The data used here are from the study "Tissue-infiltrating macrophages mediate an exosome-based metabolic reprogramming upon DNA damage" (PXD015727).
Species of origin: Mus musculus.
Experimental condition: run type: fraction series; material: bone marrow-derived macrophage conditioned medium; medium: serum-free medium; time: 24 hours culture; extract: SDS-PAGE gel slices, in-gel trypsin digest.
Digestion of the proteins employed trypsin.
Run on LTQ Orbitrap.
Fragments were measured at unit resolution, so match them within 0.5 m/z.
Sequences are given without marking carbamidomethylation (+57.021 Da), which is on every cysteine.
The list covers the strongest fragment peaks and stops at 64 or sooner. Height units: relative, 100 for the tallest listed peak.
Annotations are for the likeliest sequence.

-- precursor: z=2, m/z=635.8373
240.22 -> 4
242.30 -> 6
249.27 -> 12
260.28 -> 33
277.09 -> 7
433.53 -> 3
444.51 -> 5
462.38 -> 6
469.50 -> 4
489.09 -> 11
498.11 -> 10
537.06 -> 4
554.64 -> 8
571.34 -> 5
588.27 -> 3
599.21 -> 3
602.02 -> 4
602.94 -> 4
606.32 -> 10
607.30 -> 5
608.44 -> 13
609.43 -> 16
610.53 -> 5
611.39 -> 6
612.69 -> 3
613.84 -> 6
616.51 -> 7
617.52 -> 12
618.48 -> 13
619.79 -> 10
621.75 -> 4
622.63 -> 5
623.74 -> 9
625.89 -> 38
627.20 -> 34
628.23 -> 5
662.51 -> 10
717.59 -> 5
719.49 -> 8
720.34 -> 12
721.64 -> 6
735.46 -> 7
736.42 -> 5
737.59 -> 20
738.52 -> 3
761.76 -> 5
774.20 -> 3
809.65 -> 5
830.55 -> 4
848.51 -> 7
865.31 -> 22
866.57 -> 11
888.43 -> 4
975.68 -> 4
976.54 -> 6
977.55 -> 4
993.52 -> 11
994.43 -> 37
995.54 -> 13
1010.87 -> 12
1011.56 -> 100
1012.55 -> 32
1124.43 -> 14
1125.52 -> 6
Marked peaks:
y2+ +LK	260.28
y4+ +SD	462.38
y5+ +F	609.43
y6+ +Q	737.59
y7+ +K	865.31
y7++	433.53
y8+ +E	994.43
y8++	498.11
y9++ +L	554.64
b2+ +YL	277.09
b5+ +EKQ	662.51
b6+ +F	809.65
b8+ +SD	1011.56
b9+ +L	1124.43
y2-H2O+	242.30
y6-H2O+	719.49
y6-NH3+	720.34
y7-NH3+	848.51
y8-H2O+	976.54
y8-H2O++	489.09
b8-H2O+	993.52
a2+	249.27
parent-H2O++	627.20
y5+ isotope	610.53
y6+ isotope	738.52
y8+ isotope	995.54
b8+ isotope	1012.55
b9+ isotope	1125.52
Possible sequences:
1. YLEKQFSDLK 99%
Share of listed intensity explained: 65% | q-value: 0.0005 | Protein: Phosphopentomutase (Pgm2, Q7TSV4) | Precursor neutral mass: 1269.660 Da | Stretches of unproven order: S7-D8